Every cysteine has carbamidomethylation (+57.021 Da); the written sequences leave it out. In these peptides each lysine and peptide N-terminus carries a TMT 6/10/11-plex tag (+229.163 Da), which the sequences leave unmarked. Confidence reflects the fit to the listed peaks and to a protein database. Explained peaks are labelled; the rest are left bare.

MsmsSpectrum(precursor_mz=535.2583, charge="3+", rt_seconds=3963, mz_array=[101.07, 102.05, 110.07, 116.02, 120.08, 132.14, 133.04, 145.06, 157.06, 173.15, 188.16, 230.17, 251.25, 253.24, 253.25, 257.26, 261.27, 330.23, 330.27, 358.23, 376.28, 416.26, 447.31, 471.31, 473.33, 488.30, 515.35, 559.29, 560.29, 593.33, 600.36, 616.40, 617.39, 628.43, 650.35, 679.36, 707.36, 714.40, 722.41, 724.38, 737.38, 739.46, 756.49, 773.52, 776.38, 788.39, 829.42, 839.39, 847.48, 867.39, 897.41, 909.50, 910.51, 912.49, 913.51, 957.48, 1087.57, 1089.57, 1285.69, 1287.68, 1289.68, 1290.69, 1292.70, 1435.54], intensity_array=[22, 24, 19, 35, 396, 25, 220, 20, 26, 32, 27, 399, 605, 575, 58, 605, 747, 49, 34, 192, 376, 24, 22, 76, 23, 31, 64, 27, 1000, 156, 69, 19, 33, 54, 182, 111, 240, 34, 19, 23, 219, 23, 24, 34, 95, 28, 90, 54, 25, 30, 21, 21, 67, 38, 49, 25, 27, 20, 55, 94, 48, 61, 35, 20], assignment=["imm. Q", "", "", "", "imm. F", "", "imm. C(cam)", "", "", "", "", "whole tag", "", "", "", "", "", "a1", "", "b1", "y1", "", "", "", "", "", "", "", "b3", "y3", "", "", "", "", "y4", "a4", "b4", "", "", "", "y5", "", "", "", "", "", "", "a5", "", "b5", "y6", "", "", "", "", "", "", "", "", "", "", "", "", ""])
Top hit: QSDFCSGGCK, high
Modifications: only the fixed ones; Error: -0.3 ppm; Share of listed intensity explained: 46%; Protein: Cathepsin D (MGAL_10B023626, A0A8B6D4C8); Protein positions: 262-271; Organism: Mytilus galloprovincialis

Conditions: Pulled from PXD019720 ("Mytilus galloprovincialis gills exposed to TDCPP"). Species of origin: Mytilus galloprovincialis. Sample details: run type: fraction series; material: gills; mixed conditions: control, solvent control (acetone) and TDCPP 10 µg/L at 7 and 28 days; extract: high pH reversed-phase peptide fraction; fraction: fraction 4. Proteins were digested with trypsin. The experiment used LTQ Orbitrap Elite as its mass spectrometer.